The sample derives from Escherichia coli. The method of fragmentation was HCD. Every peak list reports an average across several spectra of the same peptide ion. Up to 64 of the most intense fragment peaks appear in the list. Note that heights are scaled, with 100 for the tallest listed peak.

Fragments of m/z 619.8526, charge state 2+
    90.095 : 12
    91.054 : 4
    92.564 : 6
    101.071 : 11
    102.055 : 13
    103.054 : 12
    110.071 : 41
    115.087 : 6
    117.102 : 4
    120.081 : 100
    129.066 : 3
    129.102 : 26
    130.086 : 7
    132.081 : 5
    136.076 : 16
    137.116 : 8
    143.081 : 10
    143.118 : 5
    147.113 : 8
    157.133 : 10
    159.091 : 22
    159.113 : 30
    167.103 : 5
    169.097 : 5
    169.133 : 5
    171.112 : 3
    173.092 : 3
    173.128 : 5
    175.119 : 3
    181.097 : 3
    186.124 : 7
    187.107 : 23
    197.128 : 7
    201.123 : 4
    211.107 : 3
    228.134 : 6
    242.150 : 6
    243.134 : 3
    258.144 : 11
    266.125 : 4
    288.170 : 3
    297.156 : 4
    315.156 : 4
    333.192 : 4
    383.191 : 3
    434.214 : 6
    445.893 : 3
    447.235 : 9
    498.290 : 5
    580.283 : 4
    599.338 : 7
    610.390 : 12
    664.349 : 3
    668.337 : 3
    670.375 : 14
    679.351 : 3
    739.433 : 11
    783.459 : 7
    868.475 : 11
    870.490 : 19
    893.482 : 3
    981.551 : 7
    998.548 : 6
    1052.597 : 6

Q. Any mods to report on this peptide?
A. Yes, modified as follows: a heavy SILAC label on R12.

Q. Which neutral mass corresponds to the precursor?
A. 1237.691 Da, where the mass equals 2 times (m/z − 1.00728).

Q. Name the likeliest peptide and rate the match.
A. SVALEEGAILAR[+10.0083]
Confidence in the match: almost certain

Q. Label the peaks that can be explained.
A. 102.055 -> imm E, 159.113 -> a2, 169.097 -> b2-H2O, 187.107 -> b2, 242.150 -> GAI internal, 258.144 -> b3, 610.390 -> y6, 739.433 -> y7, 868.475 -> y8, 981.551 -> y9, 1052.597 -> y10

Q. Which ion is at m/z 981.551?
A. m/z 981.551 is identified as y9, representing the last 9 residues (LEEGAILAR), charge 1+.

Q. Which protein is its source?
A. Protein translocase subunit SecD (secD, P0AG90), residues 66 to 77.